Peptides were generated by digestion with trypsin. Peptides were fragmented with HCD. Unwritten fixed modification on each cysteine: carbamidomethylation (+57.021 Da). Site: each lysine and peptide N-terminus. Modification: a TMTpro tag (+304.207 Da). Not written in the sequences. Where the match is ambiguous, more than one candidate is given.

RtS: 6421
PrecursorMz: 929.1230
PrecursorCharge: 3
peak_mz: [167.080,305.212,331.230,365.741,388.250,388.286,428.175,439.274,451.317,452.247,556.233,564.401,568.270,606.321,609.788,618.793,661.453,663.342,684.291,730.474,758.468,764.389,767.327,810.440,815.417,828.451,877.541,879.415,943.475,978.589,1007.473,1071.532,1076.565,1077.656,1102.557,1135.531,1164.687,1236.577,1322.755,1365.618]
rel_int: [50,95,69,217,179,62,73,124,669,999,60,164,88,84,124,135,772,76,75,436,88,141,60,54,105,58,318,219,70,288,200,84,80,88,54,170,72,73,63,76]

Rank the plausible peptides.
M[Oxidation]PGGTDQQTEGTSVTFS[Phospho]PLK
Estimated confidence: confident

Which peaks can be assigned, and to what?
cleaved tag (305.212), y3 2+ (331.230), y4-H3PO4 2+ (365.741), PGGTD internal (428.175), y5-H3PO4 2+ (439.274), y1 (451.317), b1 (452.247), PGGTDQ internal (556.233), y2 (564.401), b3 (606.321), y3 (661.453), b4 (663.342), y4-H3PO4 (730.474), b5 (764.389), y4-H2O (810.440), b6-CH4SO (815.417), y4 (828.451), y5-H3PO4 (877.541), b6 (879.415), b7-CH4SO (943.475), y6-H3PO4 (978.589), b7 (1007.473), b8-CH4SO (1071.532), y6 (1076.565), y7-H3PO4 (1077.656), b8 (1135.531), y8-H3PO4 (1164.687), b9 (1236.577), y10-H3PO4 (1322.755), b10 (1365.618)